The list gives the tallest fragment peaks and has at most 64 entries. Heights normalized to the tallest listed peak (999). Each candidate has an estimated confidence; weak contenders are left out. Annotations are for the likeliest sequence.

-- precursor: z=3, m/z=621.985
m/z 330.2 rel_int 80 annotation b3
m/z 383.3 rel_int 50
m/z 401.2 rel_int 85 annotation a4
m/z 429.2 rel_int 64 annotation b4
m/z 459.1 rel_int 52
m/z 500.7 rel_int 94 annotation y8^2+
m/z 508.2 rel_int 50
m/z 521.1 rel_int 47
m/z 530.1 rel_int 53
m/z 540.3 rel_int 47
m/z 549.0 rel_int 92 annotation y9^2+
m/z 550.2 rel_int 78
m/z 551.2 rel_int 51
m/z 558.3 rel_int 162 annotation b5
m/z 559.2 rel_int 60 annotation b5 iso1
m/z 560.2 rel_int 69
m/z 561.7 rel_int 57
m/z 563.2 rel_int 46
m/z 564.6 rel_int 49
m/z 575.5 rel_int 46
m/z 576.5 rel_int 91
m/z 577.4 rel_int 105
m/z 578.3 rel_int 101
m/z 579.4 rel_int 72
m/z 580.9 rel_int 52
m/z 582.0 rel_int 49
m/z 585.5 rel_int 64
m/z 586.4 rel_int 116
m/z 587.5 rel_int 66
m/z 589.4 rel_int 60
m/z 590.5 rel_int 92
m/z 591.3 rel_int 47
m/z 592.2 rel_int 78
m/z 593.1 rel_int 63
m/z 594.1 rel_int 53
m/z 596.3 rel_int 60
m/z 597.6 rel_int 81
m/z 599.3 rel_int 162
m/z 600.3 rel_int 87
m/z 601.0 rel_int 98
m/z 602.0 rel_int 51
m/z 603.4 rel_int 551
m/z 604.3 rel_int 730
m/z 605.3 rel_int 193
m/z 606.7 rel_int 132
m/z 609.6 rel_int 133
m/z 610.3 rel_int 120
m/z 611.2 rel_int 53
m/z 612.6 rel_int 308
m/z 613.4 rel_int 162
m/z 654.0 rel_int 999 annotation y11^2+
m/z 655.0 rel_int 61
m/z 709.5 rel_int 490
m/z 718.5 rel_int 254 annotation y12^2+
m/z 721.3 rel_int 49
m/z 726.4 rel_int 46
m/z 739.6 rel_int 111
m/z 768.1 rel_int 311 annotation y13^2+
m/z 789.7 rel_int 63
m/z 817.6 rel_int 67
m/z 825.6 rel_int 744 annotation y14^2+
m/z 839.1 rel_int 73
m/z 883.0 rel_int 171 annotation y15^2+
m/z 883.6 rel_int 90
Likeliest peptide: VDDVEPIPLDDLDRPR
Probability correct: 99%
PTMs: none | Calculated mass: 1862.9374 Da | Intensity explained: 35% | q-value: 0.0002 | Species: Haloferax volcanii | Order taken from the database: P6-I7, L9-R16

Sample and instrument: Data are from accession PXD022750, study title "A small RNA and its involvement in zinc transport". Biological source: Haloferax volcanii. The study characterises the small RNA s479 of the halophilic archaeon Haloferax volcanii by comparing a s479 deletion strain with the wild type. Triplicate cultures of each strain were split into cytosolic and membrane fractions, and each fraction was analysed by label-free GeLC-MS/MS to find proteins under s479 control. The peptides result from digestion with trypsin. The mass spectrometer used was LTQ Orbitrap Velos, with CID as the fragmentation method. Fragment tolerance: 0.5 m/z.